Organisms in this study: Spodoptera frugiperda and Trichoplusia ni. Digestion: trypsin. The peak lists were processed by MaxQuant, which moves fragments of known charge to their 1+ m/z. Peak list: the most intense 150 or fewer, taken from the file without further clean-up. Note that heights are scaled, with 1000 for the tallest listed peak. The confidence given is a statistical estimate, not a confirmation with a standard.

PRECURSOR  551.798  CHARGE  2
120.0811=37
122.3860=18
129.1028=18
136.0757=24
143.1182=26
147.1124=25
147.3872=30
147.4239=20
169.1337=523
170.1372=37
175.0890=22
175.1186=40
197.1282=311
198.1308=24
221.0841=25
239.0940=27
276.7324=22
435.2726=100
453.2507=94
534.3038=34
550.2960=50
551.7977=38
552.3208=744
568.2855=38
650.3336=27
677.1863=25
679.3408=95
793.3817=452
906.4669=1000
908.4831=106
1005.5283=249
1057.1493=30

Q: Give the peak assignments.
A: 175.12 = y1 | 435.27 = y3 | 679.34 = y5 | 793.38 = y6 | 906.47 = y7 | 1005.53 = y8 | 197.13 = b2 | 169.13 = a2 | 551.80 = parent^2+ | 120.08 = immonium F | 170.14 = a2 13C | 198.13 = b2 13C

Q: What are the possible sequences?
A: PVLNEDIFR (near certain)

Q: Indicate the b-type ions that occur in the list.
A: b2.

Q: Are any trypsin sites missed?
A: Missed sites: 0.

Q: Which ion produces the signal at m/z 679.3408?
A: m/z: 679.3408 | Ion: y5 | Description: the last 5 residues (EDIFR), charge 1+